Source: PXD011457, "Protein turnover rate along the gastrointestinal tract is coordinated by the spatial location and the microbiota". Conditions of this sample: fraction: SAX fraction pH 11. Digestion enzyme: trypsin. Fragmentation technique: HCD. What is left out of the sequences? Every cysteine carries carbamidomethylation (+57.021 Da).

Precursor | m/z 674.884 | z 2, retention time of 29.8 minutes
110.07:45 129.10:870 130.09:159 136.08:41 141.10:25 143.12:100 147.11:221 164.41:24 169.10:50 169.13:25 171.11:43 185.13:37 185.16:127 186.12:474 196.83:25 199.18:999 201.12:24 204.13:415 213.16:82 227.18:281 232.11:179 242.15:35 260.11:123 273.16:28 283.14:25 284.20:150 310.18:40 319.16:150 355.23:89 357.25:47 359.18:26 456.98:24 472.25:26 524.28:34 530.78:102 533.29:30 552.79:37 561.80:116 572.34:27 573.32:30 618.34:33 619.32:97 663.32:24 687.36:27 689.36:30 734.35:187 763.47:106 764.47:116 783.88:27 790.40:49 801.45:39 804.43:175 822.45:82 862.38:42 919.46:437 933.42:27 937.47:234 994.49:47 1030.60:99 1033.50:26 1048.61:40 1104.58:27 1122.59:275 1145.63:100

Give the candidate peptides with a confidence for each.
LIGKFTRVDN(+0.98)GK, very strong

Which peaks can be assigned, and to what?
147.11 = y1 | 204.13 = y2 | 319.16 = y3 | 689.36 = y6 | 790.40 = y7 | 937.47 = y8 | 533.29 = y9^2 | 1122.59 = y10 | 561.80 = y10^2 | 618.34 = y11^2 | 227.18 = b2 | 284.20 = b3 | 1030.60 = b9 | 1145.63 = b10 | 573.32 = b10^2 | 129.10 = y1-H2O | 130.09 = y1-NH3 | 186.12 = y2-H2O | 919.46 = y8-H2O | 524.28 = y9-H2O^2 | 1104.58 = y10-H2O | 552.79 = y10-H2O^2 | 199.18 = a2 | 143.12 = internal IG-CO | 171.11 = internal IG | 472.25 = internal TRVD

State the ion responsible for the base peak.
The ion observed at m/z 199.18 is a2. It represents the first 2 residues (LI), charge 1+, minus CO.

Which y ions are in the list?
y1, y2, y3, y6, y7, y8, y9, y10 and y11.

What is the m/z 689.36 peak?
What appears at m/z 689.36 is y6, namely the last 6 residues (RVDNGK), charge 1+.

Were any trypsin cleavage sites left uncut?
Missed cleavage count: 2; located after K4 and R7.